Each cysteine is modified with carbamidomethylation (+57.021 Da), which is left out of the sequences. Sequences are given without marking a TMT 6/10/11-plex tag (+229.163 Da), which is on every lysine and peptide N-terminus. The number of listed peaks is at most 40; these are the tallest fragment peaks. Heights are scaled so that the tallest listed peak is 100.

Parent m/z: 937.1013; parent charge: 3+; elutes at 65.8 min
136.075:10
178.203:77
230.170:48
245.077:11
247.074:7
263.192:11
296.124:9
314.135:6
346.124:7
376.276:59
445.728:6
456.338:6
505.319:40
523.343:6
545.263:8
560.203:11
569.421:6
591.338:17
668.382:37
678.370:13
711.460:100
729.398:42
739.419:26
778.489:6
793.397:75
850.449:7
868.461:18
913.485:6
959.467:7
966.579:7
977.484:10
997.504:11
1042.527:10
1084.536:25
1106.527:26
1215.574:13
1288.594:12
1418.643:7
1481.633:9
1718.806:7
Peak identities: 376.276 y1, 505.319 y2, 668.382 y3, 739.419 y4, 868.461 y5, 997.504 y6, 1084.536 y7, 1215.574 y8, 591.338 b3, 678.370 b4, 793.397 b5, 977.484 b7, 1106.527 b8, 1481.633 b11, 850.449 y5-H2O, 729.398 b5-CH4SO, 913.485 b7-CH4SO, 959.467 b7-H2O, 1042.527 b8-CH4SO, 1288.594 b10-CH4SO, 245.077 int(DE), 247.074 int(MD), 296.124 int(PSE-H2O), 314.135 int(PSE), 346.124 int(SEE), 560.203 int(PSEMD), 136.075 imm Y, 230.170 tag ion
Interpretation: M[Oxidation]TLSDPSEMDELMSEEAYEK
Match probability: 0.99
Mods: oxidation on M1
Cleavages seen: 14 of 19
Protein: Glycine cleavage system H protein, mitochondrial (Gcsh, Q91WK5)
Position in protein: 144-163
Order taken from the database: M1-L3, P6-S7, M9-E11

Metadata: The specimen is from Mus musculus. Conditions of this sample: run type: fraction series; material: liver; genotype: Hlcs floxed; time: 24 h fasted; tmt mix: eGFP-injected control and iCre-injected Hlcs liver knockout; fraction: 23. The protease here was trypsin. Instrument: Orbitrap Fusion Lumos, HCD.